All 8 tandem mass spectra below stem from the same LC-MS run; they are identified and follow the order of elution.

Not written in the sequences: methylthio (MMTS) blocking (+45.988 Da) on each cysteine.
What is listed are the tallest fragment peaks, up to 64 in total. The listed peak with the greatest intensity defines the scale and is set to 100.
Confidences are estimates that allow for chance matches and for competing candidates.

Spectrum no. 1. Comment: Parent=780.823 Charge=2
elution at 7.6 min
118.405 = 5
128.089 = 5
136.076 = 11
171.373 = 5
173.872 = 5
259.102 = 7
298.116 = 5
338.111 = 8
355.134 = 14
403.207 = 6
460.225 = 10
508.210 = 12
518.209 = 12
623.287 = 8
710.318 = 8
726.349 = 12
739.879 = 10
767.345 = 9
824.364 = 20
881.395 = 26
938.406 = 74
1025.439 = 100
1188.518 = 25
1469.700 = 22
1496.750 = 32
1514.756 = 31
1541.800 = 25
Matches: {"SGGGGGYSGGGGSYGGGGGR": "99%"}
Chemical formula: C61H89N23O26 | Explained intensity: 66% | Order taken from the database: S1-G4, G16-R20
Peak annotations:
118.405 = 5 n/a
128.089 = 5 n/a
136.076 = 11 imm. Y
171.373 = 5 n/a
173.872 = 5 n/a
259.102 = 7 b4
298.116 = 5 b5-H2O
338.111 = 8 n/a
355.134 = 14 b6-H2O
403.207 = 6 y5
460.225 = 10 y6
508.210 = 12 n/a
518.209 = 12 b7-H2O
623.287 = 8 y7
710.318 = 8 y8
726.349 = 12 n/a
739.879 = 10 n/a
767.345 = 9 y9
824.364 = 20 y10
881.395 = 26 y11
938.406 = 74 y12
1025.439 = 100 y13
1188.518 = 25 y14
1469.700 = 22 n/a
1496.750 = 32 n/a
1514.756 = 31 n/a
1541.800 = 25 n/a

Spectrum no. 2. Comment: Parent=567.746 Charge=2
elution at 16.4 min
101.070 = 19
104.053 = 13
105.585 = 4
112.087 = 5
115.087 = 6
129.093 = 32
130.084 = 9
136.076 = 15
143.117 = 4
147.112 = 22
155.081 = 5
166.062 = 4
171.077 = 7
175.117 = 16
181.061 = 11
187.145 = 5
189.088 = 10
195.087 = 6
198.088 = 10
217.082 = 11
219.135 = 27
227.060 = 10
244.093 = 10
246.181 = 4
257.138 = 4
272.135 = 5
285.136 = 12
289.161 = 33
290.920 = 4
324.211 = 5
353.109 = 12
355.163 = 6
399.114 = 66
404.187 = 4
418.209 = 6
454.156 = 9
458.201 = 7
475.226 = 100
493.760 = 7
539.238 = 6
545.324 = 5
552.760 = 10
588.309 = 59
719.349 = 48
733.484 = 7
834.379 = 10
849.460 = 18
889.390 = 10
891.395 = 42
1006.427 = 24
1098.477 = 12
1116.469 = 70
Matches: {"QDGDMLGENR": "99%"}
Chemical formula: C43H71N15O19S | Explained intensity: 53% | Order taken from the database: none
Peak annotations:
101.070 = 19 a1
104.053 = 13 imm. M
105.585 = 4 n/a
112.087 = 5 imm. R-NH3
115.087 = 6 n/a
129.093 = 32 n/a
130.084 = 9 n/a
136.076 = 15 n/a
143.117 = 4 n/a
147.112 = 22 n/a
155.081 = 5 n/a
166.062 = 4 n/a
171.077 = 7 n/a
175.117 = 16 y1
181.061 = 11 n/a
187.145 = 5 n/a
189.088 = 10 n/a
195.087 = 6 n/a
198.088 = 10 n/a
217.082 = 11 n/a
219.135 = 27 n/a
227.060 = 10 n/a
244.093 = 10 b2
246.181 = 4 n/a
257.138 = 4 n/a
272.135 = 5 y2-NH3
285.136 = 12 n/a
289.161 = 33 y2
290.920 = 4 n/a
324.211 = 5 n/a
353.109 = 12 n/a
355.163 = 6 n/a
399.114 = 66 b4-NH3
404.187 = 4 n/a
418.209 = 6 y3
454.156 = 9 n/a
458.201 = 7 y4-NH3
475.226 = 100 y4
493.760 = 7 n/a
539.238 = 6 n/a
545.324 = 5 n/a
552.760 = 10 n/a
588.309 = 59 y5
719.349 = 48 y6
733.484 = 7 n/a
834.379 = 10 y7
849.460 = 18 n/a
889.390 = 10 n/a
891.395 = 42 y8
1006.427 = 24 y9
1098.477 = 12 n/a
1116.469 = 70 n/a

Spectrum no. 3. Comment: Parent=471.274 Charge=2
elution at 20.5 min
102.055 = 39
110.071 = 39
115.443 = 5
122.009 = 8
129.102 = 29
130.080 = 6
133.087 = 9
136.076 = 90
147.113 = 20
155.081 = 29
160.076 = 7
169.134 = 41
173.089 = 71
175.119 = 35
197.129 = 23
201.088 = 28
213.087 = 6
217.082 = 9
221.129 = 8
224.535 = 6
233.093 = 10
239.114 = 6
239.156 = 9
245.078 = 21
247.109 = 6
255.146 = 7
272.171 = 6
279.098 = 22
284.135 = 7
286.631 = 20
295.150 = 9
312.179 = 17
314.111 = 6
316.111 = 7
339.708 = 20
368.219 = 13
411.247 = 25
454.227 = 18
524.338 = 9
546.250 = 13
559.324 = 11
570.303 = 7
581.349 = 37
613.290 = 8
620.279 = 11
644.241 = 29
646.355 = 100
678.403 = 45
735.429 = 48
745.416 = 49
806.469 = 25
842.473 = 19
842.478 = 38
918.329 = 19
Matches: {"VPVSSSLPR": "99%"}
Chemical formula: C41H72N12O13 | Explained intensity: 24% | Order taken from the database: S5-L7
Peak annotations:
102.055 = 39 n/a
110.071 = 39 n/a
115.443 = 5 n/a
122.009 = 8 n/a
129.102 = 29 n/a
130.080 = 6 n/a
133.087 = 9 n/a
136.076 = 90 n/a
147.113 = 20 n/a
155.081 = 29 n/a
160.076 = 7 n/a
169.134 = 41 a2
173.089 = 71 n/a
175.119 = 35 y1
197.129 = 23 b2
201.088 = 28 n/a
213.087 = 6 n/a
217.082 = 9 n/a
221.129 = 8 n/a
224.535 = 6 n/a
233.093 = 10 n/a
239.114 = 6 n/a
239.156 = 9 n/a
245.078 = 21 n/a
247.109 = 6 n/a
255.146 = 7 y2-NH3
272.171 = 6 y2
279.098 = 22 n/a
284.135 = 7 n/a
286.631 = 20 n/a
295.150 = 9 n/a
312.179 = 17 n/a
314.111 = 6 n/a
316.111 = 7 n/a
339.708 = 20 n/a
368.219 = 13 n/a
411.247 = 25 n/a
454.227 = 18 n/a
524.338 = 9 n/a
546.250 = 13 n/a
559.324 = 11 y5
570.303 = 7 n/a
581.349 = 37 n/a
613.290 = 8 n/a
620.279 = 11 n/a
644.241 = 29 n/a
646.355 = 100 y6
678.403 = 45 n/a
735.429 = 48 n/a
745.416 = 49 y7
806.469 = 25 n/a
842.473 = 19 y8
842.478 = 38 n/a
918.329 = 19 n/a

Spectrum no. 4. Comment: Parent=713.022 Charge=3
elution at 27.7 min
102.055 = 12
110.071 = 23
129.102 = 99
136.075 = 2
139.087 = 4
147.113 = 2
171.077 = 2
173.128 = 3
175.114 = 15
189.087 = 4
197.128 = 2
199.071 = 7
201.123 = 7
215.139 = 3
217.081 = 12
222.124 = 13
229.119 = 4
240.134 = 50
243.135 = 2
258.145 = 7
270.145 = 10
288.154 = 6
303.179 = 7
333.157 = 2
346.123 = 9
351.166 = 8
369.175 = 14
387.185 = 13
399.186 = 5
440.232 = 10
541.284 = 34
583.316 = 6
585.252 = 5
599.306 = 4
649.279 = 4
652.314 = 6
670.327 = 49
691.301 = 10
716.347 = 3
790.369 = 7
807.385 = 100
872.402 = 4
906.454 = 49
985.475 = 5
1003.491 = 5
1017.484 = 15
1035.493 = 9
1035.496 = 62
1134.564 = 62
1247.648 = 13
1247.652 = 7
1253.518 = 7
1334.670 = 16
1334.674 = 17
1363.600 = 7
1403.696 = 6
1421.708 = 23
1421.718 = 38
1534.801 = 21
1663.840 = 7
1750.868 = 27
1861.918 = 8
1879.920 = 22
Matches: {"EKESELSSLVEVHETHQR": "99%"}
Chemical formula: C89H145N27O34 | Explained intensity: 75% | Order taken from the database: E1-K2, Q17-R18
Peak annotations:
102.055 = 12 a1
110.071 = 23 imm. H
129.102 = 99 n/a
136.075 = 2 n/a
139.087 = 4 n/a
147.113 = 2 n/a
171.077 = 2 n/a
173.128 = 3 int(LS-CO)
175.114 = 15 n/a
189.087 = 4 int(ES-CO)
197.128 = 2 n/a
199.071 = 7 int(ES-H2O)
201.123 = 7 int(LS)
215.139 = 3 int(EL-CO)
217.081 = 12 int(ES)
222.124 = 13 n/a
229.119 = 4 int(VE)
240.134 = 50 b2-H2O
243.135 = 2 int(EL)
258.145 = 7 b2
270.145 = 10 int(LSS-H2O)
288.154 = 6 int(LSS)
303.179 = 7 y2
333.157 = 2 n/a
346.123 = 9 int(ESE)
351.166 = 8 n/a
369.175 = 14 b3-H2O
387.185 = 13 b3
399.186 = 5 n/a
440.232 = 10 y3
541.284 = 34 y4
583.316 = 6 n/a
585.252 = 5 b5-H2O
599.306 = 4 n/a
649.279 = 4 n/a
652.314 = 6 y5-H2O
670.327 = 49 y5
691.301 = 10 n/a
716.347 = 3 b6
790.369 = 7 n/a
807.385 = 100 y6
872.402 = 4 b8-H2O
906.454 = 49 y7
985.475 = 5 b9-H2O
1003.491 = 5 b9
1017.484 = 15 y8-H2O
1035.493 = 9 n/a
1035.496 = 62 y8
1134.564 = 62 y9
1247.648 = 13 y10
1247.652 = 7 n/a
1253.518 = 7 n/a
1334.670 = 16 n/a
1334.674 = 17 y11
1363.600 = 7 n/a
1403.696 = 6 y12-H2O
1421.708 = 23 n/a
1421.718 = 38 y12
1534.801 = 21 y13
1663.840 = 7 y14
1750.868 = 27 y15
1861.918 = 8 y16-H2O
1879.920 = 22 y16

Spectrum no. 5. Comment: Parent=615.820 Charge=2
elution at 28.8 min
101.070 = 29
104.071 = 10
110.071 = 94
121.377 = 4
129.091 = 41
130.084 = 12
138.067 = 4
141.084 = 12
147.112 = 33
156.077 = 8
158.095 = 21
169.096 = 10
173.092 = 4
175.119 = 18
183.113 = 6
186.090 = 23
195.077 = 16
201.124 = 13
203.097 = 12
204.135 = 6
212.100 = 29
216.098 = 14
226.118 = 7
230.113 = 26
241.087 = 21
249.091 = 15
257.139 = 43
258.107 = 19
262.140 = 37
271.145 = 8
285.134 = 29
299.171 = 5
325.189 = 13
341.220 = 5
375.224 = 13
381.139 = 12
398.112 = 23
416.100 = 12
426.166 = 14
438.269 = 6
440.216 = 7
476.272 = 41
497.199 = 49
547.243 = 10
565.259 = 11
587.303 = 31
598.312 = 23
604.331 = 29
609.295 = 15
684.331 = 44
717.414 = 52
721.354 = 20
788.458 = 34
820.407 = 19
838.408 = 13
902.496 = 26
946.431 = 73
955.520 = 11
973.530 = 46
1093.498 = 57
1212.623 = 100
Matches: {"QEANALQTLDK": "99%"}
Chemical formula: C51H87N15O20 | Explained intensity: 37% | From protein: Vacuolar protein sorting-associated protein 32 homolog 2 (VPS32.2, Q9SZE4) | Species: Arabidopsis thaliana | Order taken from the database: Q1-E2
Peak annotations:
101.070 = 29 a1
104.071 = 10 n/a
110.071 = 94 n/a
121.377 = 4 n/a
129.091 = 41 n/a
130.084 = 12 y1-NH3
138.067 = 4 n/a
141.084 = 12 n/a
147.112 = 33 y1
156.077 = 8 n/a
158.095 = 21 n/a
169.096 = 10 n/a
173.092 = 4 n/a
175.119 = 18 n/a
183.113 = 6 n/a
186.090 = 23 n/a
195.077 = 16 n/a
201.124 = 13 n/a
203.097 = 12 n/a
204.135 = 6 n/a
212.100 = 29 n/a
216.098 = 14 n/a
226.118 = 7 n/a
230.113 = 26 a2
241.087 = 21 n/a
249.091 = 15 n/a
257.139 = 43 n/a
258.107 = 19 b2
262.140 = 37 y2
271.145 = 8 n/a
285.134 = 29 n/a
299.171 = 5 int(NAL)
325.189 = 13 n/a
341.220 = 5 n/a
375.224 = 13 y3
381.139 = 12 n/a
398.112 = 23 n/a
416.100 = 12 n/a
426.166 = 14 b4-NH3
438.269 = 6 n/a
440.216 = 7 n/a
476.272 = 41 y4
497.199 = 49 b5-NH3
547.243 = 10 n/a
565.259 = 11 n/a
587.303 = 31 y5-NH3
598.312 = 23 n/a
604.331 = 29 y5
609.295 = 15 b6-H2O
684.331 = 44 n/a
717.414 = 52 y6
721.354 = 20 n/a
788.458 = 34 y7
820.407 = 19 n/a
838.408 = 13 b8-H2O
902.496 = 26 y8
946.431 = 73 n/a
955.520 = 11 y9-H2O
973.530 = 46 y9
1093.498 = 57 n/a
1212.623 = 100 n/a

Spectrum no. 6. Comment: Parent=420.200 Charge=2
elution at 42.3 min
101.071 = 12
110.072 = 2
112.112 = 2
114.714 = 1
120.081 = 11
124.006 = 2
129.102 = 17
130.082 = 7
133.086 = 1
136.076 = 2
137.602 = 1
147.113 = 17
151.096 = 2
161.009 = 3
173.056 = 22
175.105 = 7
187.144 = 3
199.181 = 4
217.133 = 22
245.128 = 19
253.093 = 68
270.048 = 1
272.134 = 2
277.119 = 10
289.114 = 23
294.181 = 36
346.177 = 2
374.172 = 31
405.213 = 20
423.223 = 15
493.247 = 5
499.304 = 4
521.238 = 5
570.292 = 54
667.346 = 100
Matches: {"GDPFEFK": "99%"}
Chemical formula: C40H54N8O12 | Explained intensity: 71% | Order taken from the database: G1-D2
Peak annotations:
101.071 = 12 n/a
110.072 = 2 n/a
112.112 = 2 n/a
114.714 = 1 n/a
120.081 = 11 imm. F
124.006 = 2 n/a
129.102 = 17 y1-H2O
130.082 = 7 n/a
133.086 = 1 n/a
136.076 = 2 n/a
137.602 = 1 n/a
147.113 = 17 y1
151.096 = 2 n/a
161.009 = 3 n/a
173.056 = 22 b2
175.105 = 7 n/a
187.144 = 3 n/a
199.181 = 4 n/a
217.133 = 22 int(PF-CO)
245.128 = 19 int(PF)
253.093 = 68 n/a
270.048 = 1 n/a
272.134 = 2 n/a
277.119 = 10 int(FE)
289.114 = 23 n/a
294.181 = 36 y2
346.177 = 2 n/a
374.172 = 31 int(PFE)
405.213 = 20 y3-H2O
423.223 = 15 y3
493.247 = 5 n/a
499.304 = 4 n/a
521.238 = 5 int(PFEF)
570.292 = 54 y4
667.346 = 100 y5

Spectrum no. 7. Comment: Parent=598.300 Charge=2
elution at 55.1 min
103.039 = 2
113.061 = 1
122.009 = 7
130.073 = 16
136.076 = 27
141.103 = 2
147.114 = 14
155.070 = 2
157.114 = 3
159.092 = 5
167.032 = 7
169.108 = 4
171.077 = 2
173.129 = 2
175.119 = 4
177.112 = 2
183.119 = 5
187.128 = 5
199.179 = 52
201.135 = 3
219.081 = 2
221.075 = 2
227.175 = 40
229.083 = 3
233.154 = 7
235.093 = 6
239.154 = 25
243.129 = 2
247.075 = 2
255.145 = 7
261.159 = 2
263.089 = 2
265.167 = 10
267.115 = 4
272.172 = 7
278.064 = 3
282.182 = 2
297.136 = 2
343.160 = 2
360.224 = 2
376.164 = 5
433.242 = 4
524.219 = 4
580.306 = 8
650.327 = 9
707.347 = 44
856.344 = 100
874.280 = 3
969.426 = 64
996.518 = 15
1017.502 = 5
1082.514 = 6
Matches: {"LLICGGSAYPR": "99%"}
Chemical formula: C52H86N14O14S2 | Explained intensity: 65% | Order taken from the database: G6-Y9
Peak annotations:
103.039 = 2 n/a
113.061 = 1 n/a
122.009 = 7 n/a
130.073 = 16 n/a
136.076 = 27 imm. Y
141.103 = 2 n/a
147.114 = 14 n/a
155.070 = 2 n/a
157.114 = 3 n/a
159.092 = 5 n/a
167.032 = 7 n/a
169.108 = 4 n/a
171.077 = 2 n/a
173.129 = 2 n/a
175.119 = 4 y1
177.112 = 2 n/a
183.119 = 5 n/a
187.128 = 5 n/a
199.179 = 52 a2
201.135 = 3 n/a
219.081 = 2 n/a
221.075 = 2 n/a
227.175 = 40 b2
229.083 = 3 n/a
233.154 = 7 n/a
235.093 = 6 int(IC-CO)
239.154 = 25 n/a
243.129 = 2 n/a
247.075 = 2 n/a
255.145 = 7 y2-NH3
261.159 = 2 n/a
263.089 = 2 int(IC)
265.167 = 10 n/a
267.115 = 4 n/a
272.172 = 7 y2
278.064 = 3 n/a
282.182 = 2 n/a
297.136 = 2 n/a
343.160 = 2 n/a
360.224 = 2 n/a
376.164 = 5 n/a
433.242 = 4 n/a
524.219 = 4 n/a
580.306 = 8 n/a
650.327 = 9 y6
707.347 = 44 y7
856.344 = 100 y8
874.280 = 3 n/a
969.426 = 64 y9
996.518 = 15 n/a
1017.502 = 5 n/a
1082.514 = 6 y10

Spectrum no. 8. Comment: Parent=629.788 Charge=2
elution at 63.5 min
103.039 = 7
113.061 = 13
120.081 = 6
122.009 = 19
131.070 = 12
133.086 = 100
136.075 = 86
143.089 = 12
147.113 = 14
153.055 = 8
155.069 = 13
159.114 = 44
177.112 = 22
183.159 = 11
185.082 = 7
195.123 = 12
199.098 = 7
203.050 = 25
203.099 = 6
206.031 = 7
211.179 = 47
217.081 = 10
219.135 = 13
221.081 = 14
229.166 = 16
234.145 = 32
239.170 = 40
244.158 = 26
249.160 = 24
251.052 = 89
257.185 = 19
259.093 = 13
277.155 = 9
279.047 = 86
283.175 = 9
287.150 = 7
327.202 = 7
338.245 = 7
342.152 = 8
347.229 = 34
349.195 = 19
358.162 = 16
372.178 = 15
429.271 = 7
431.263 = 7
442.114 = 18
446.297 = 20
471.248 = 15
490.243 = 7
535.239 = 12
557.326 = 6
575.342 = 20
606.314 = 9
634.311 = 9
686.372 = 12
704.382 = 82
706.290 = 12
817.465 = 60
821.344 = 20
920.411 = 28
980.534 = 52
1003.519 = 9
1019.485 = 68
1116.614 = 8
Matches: {"CEYLEEVLSK": "99%"}
Chemical formula: C54H87N11O19S2 | Explained intensity: 50% | Order taken from the database: C1-E2
Peak annotations:
103.039 = 7 n/a
113.061 = 13 n/a
120.081 = 6 n/a
122.009 = 19 a1
131.070 = 12 n/a
133.086 = 100 n/a
136.075 = 86 imm. Y
143.089 = 12 n/a
147.113 = 14 y1
153.055 = 8 n/a
155.069 = 13 n/a
159.114 = 44 n/a
177.112 = 22 n/a
183.159 = 11 n/a
185.082 = 7 n/a
195.123 = 12 n/a
199.098 = 7 n/a
203.050 = 25 n/a
203.099 = 6 n/a
206.031 = 7 n/a
211.179 = 47 n/a
217.081 = 10 n/a
219.135 = 13 n/a
221.081 = 14 n/a
229.166 = 16 n/a
234.145 = 32 y2
239.170 = 40 n/a
244.158 = 26 n/a
249.160 = 24 int(YL-CO)
251.052 = 89 a2
257.185 = 19 n/a
259.093 = 13 int(EE)
277.155 = 9 int(YL)
279.047 = 86 b2
283.175 = 9 n/a
287.150 = 7 n/a
327.202 = 7 n/a
338.245 = 7 n/a
342.152 = 8 n/a
347.229 = 34 y3
349.195 = 19 n/a
358.162 = 16 int(EEV)
372.178 = 15 int(LEE)
429.271 = 7 y4-NH3
431.263 = 7 n/a
442.114 = 18 b3
446.297 = 20 y4
471.248 = 15 int(LEEV)
490.243 = 7 n/a
535.239 = 12 int(EYLE)
557.326 = 6 y5-H2O
575.342 = 20 y5
606.314 = 9 n/a
634.311 = 9 n/a
686.372 = 12 y6-H2O
704.382 = 82 y6
706.290 = 12 n/a
817.465 = 60 y7
821.344 = 20 n/a
920.411 = 28 n/a
980.534 = 52 y8
1003.519 = 9 n/a
1019.485 = 68 n/a
1116.614 = 8 n/a

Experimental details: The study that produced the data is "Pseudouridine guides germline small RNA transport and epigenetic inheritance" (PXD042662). Taxon: Arabidopsis thaliana. The study asks whether pseudouridine marks inherited germline small RNAs in Arabidopsis and mouse. This proteomics part immunoprecipitates GFP-tagged NHP2, a cofactor of the pseudouridine synthase DKC1, from Arabidopsis plants and compares it with control immunoprecipitations from wild-type Col-0 plants to find interacting proteins such as Argonautes. Conditions of this sample: extract: anti-GFP immunoprecipitation. The peptides result from digestion with trypsin. Source instrument: Orbitrap Exploris 480.